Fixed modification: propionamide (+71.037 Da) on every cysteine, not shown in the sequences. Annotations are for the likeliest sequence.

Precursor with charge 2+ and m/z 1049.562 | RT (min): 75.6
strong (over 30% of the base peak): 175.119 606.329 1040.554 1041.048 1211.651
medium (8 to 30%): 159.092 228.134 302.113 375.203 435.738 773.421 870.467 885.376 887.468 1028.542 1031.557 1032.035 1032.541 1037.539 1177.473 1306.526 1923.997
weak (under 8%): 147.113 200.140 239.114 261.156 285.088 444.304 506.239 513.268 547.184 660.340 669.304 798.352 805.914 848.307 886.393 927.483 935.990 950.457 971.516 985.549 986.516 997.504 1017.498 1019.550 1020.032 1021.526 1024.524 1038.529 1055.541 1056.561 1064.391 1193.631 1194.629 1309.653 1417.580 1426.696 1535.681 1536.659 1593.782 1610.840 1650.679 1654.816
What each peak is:
mz,ion
175.119,y_1
444.304,y_3
1211.651,y_10
606.329,y_10²⁺
1610.840,y_14
805.914,y_14²⁺
935.990,y_16²⁺
228.134,b_2
375.203,b_3
887.468,b_8
1024.524,b_9
1426.696,b_13
1654.816,b_15
1923.997,b_17
1193.631,y_10-H2O
1194.629,y_10-NH3
1309.653,y_11-NH3
927.483,y_16-NH3²⁺
200.140,a_2
1040.554,p-H2O²⁺
1041.048,p-NH3²⁺
Match: NLFIGNLDHSVSEVELRR
Estimated confidence: 90%
Lower-ranked matches: n/a
Mods: none
Cleavages seen: 8 of 17
From protein: Putative RNA-binding protein 15B (RBM15B, Q8NDT2)
Residues: 338-355
Order taken from the database: N1-L2, G5-D8, S10-E13, V14-E15, L16-R17

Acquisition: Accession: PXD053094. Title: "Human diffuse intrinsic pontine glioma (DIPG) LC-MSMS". In terms of species, the sample is from Homo sapiens. The sample: material: anti-Flag immunoprecipitate from whole-cell lysate; extract: Flag affinity pull-down, SDS-PAGE gel bands. The sample was digested using trypsin. The mass spectrometer used was Q Exactive HF, with HCD as the fragmentation method.